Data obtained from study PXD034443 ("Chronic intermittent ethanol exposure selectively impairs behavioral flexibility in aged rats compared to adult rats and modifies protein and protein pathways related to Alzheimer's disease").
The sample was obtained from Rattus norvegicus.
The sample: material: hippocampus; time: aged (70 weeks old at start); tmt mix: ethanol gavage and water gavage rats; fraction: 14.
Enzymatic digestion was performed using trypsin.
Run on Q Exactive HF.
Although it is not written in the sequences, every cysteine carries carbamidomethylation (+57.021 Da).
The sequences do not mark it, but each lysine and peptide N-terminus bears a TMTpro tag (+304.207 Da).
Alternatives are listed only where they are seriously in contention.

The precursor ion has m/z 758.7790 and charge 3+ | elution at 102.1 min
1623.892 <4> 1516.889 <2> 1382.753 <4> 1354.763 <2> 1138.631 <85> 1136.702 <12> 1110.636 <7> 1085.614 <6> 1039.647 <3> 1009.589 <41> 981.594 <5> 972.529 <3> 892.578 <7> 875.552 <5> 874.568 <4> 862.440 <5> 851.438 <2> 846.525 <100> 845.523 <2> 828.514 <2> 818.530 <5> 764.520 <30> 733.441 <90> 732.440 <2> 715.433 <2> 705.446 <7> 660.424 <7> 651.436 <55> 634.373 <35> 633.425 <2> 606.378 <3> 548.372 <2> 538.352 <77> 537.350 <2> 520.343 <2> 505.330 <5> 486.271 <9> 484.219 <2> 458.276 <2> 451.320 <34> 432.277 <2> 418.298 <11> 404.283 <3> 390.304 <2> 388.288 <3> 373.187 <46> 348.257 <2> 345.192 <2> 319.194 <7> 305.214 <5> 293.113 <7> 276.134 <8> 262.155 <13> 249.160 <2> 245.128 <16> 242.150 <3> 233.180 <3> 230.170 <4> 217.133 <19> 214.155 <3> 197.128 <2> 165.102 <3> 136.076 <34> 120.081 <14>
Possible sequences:
1. LSEVIYEPFQLLSK (confidence 99%)
Modified residues: only the fixed ones
Chemical formula: C95[13C]14H174N18[15N]4O29
Intensity explained: 91%
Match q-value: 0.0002
Observed mass: 2273.315 Da
Order not shown by the fragments: none
Annotation: 120.081 is imm. F; 136.076 is imm. Y; 214.155 is int QL-CO; 217.133 is int PF-CO; 242.150 is int QL; 245.128 is int PF; 276.134 is int FQ; 293.113 is int YE; 305.214 is intact tag; 373.187 is int PFQ; 390.304 is a1; 418.298 is b1; 451.320 is y1; 486.271 is int PFQL; 505.330 is b2; 520.343 is y2-H2O; 538.352 is y2; 606.378 is a3; 633.425 is y3-H2O; 634.373 is b3; 651.436 is y3; 705.446 is a4; 715.433 is b4-H2O; 733.441 is b4; 764.520 is y4; 818.530 is a5; 828.514 is b5-H2O; 846.525 is b5; 874.568 is y5-H2O; 875.552 is y5-NH3; 892.578 is y5; 981.594 is a6; 1009.589 is b6; 1039.647 is y6; 1110.636 is a7; 1136.702 is y7; 1138.631 is b7; 1354.763 is a9; 1382.753 is b9; 1623.892 is b11